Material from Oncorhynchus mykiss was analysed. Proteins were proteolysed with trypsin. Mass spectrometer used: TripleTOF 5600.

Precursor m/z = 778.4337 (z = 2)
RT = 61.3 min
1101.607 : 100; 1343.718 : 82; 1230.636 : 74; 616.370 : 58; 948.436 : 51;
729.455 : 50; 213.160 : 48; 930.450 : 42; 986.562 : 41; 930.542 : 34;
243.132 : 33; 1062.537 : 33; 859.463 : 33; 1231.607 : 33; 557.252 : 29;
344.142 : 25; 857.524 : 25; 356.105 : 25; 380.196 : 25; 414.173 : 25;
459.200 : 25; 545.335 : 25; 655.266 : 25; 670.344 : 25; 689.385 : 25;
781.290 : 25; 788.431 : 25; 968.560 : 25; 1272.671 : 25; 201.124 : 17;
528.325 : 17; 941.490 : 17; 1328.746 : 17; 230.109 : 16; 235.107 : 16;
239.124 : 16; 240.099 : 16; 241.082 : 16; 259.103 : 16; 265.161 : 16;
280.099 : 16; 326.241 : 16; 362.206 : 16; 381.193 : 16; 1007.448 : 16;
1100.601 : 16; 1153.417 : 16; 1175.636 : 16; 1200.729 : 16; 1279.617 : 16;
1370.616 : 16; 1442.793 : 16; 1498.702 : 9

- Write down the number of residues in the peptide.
  Peptide length = 14 residues.

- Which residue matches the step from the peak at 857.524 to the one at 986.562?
  Observed difference: 129.038. Matching residue: glutamate (E). Residue mass: 129.043.

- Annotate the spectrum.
  545.335 y5+ | 616.370 y6+ +A | 729.455 y7+ +L | 857.524 y8+ +Q | 986.562 y9+ +E | 1101.607 y10+ +D | 1230.636 y11+ +E | 1343.718 y12+ +I | 1442.793 y13+ +V | 213.160 b2+ +IV | 326.241 b3+ +I | 968.560 y9-H2O+

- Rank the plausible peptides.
  1. IVIEDEQLALGVTR (99%)

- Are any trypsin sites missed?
  It has none.

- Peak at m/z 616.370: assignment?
  Peak m/z 616.370 -> y6+: the last 6 residues (ALGVTR), charge 1+.

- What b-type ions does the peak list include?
  b2 and b3.